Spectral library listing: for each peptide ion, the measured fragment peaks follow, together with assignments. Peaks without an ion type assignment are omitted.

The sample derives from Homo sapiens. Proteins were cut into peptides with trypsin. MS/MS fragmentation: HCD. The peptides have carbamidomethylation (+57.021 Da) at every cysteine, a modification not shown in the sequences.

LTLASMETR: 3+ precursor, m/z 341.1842
158.093 | 164 y1-NH3;
175.120 | 241 y1;
187.145 | 999 a2;
194.104 | 65 y3-H2O++;
197.129 | 85 b2-H2O;
215.140 | 242 b2;
259.141 | 58 y2-NH3;
276.168 | 848 y2;
310.215 | 78 b3-H2O;
338.659 | 103 y6-H2O++;
387.200 | 388 y3-H2O;
395.202 | 84 y7-H2O++;
405.211 | 826 y3;
623.286 | 47 y5;
676.311 | 910 y6-H2O;
694.321 | 173 y6;
789.396 | 54 y7-H2O
Confidence in the match: 99%

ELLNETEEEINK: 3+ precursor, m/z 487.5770
129.103 | 681 y1-H2O;
130.087 | 205 y1-NH3;
147.113 | 367 y1;
200.141 | 208 internal LN-CO;
213.088 | 205 internal ET-H2O;
215.140 | 678 a2;
225.124 | 333 b2-H2O;
226.084 | 317 internal NE-H2O;
228.135 | 776 internal LN;
231.098 | 177 internal ET;
241.083 | 387 internal EE-H2O;
243.134 | 416 b2;
244.094 | 404 internal NE;
244.130 | 330 y2-NH3;
259.094 | 162 internal EE;
261.157 | 999 y2;
338.212 | 243 b3-H2O;
374.242 | 488 y3;
485.273 | 262 y4-H2O;
503.282 | 383 y4;
581.295 | 234 b5-H2O;
614.317 | 282 y5-H2O;
632.327 | 683 y5;
743.357 | 181 y6-H2O;
761.374 | 308 y6
Confidence in the match: 99%